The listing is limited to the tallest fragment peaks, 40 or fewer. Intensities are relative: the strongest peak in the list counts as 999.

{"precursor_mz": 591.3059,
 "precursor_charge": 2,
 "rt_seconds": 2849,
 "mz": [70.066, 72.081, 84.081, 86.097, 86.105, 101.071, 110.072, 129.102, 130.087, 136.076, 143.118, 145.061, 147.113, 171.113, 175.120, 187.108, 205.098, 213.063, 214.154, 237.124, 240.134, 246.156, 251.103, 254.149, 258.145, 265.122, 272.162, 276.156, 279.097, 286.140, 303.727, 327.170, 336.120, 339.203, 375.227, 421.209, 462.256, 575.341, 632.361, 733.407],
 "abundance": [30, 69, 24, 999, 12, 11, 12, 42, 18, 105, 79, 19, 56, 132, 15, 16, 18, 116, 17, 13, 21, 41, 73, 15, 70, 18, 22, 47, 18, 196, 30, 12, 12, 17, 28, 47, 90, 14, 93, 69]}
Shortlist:
  LGDYTGLSVEK (prob. 0.99)
Calculated mass: 1180.5976 Da; Taxon: Fructobacillus tropaeoli; Observed mass: 1180.597 Da; Order not shown by the fragments: L1-G2
Fragment assignments: immonium V = 72.081 | immonium K-NH3 = 84.081 | immonium L/I = 86.097 | y(1)-H2O = 129.102 | y(1)-NH3 = 130.087 | immonium Y = 136.076 | a(2) = 143.118 | y(1) = 147.113 | b(2) = 171.113 | internal SV = 187.108 | internal DY-CO = 251.103 | internal TGL-H2O = 254.149 | a(3) = 258.145 | internal TGL = 272.162 | y(2) = 276.156 | internal DY = 279.097 | b(3) = 286.140 | internal GDY = 336.120 | y(3) = 375.227 | y(4) = 462.256 | y(5) = 575.341 | y(6) = 632.361 | y(7) = 733.407

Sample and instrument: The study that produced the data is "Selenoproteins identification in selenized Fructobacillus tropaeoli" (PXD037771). The sample was sourced from Fructobacillus tropaeoli. Experimental condition: strain: CRL 2034; material: cell-free extract; medium: MRSf; time: 24 h growth; extract: size-exclusion chromatography selenium peak fraction, trypsin digest. Protein digestion was performed with trypsin. The measurements used Q Exactive HF as the mass spectrometer and HCD for fragmentation.